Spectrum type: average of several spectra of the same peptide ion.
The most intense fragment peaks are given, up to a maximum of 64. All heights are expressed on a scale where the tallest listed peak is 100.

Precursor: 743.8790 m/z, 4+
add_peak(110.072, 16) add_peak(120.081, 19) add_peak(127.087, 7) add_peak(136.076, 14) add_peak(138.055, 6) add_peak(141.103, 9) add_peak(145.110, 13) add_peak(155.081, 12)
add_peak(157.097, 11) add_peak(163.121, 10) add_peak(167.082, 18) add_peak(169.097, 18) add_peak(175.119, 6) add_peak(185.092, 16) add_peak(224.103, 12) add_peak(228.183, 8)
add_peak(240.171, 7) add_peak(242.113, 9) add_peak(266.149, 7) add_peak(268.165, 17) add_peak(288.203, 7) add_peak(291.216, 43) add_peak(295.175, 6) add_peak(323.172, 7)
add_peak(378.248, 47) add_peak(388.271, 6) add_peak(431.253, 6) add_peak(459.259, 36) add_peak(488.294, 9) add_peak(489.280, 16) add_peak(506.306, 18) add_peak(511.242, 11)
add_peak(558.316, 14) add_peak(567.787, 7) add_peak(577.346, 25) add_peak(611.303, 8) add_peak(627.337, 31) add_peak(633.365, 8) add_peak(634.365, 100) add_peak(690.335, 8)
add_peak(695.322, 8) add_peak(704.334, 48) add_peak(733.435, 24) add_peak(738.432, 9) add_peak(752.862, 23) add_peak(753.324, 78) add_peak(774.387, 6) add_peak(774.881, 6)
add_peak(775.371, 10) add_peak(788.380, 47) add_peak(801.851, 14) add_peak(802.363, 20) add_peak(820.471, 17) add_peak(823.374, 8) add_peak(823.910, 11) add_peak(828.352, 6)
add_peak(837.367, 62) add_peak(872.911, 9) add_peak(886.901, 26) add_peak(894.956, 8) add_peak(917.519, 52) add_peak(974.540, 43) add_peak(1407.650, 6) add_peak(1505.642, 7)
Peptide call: (itraq4)-AGWVS(ph)PC(cam)HLSGEPAVLLGPSVGAQSK(itraq4)
Estimated probability: 99%
Bond coverage: 14 of 25
Order not fixed by the main ion series: A1-V4, S5-E12
Fragment matches: 110.072 imm. H; 127.087 int(GP-28); 141.103 int(PA-28); 145.110 whole tag; 155.081 int(GP); 157.097 int(VG); 167.082 int(PS-18); 169.097 int(PA); 185.092 int(PS); 224.103 int(GPS-18); 242.113 int(GPS); 268.165 int(PAV); 291.216 y1; 378.248 y2; 431.253 a3; 488.294 y3-18; 489.280 y3-17; 506.306 y3; 511.242 b8-98^2+; 558.316 b4; 567.787 b9-98^2+; 577.346 y4; 611.303 b10-98^2+; 627.337 b5-98; 634.365 y5; 704.334 b12-98^2+; 733.435 y6; 752.862 b13-98^2+; 753.324 b12^2+; 788.380 b14-98^2+; 801.851 b13^2+; 802.363 b13^2+ 13C; 820.471 y7; 837.367 b14^2+; 886.901 b15^2+; 917.519 y8; 974.540 y9; 1505.642 b12

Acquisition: The biological source of the sample is Mus musculus. Fragmentation technique: HCD.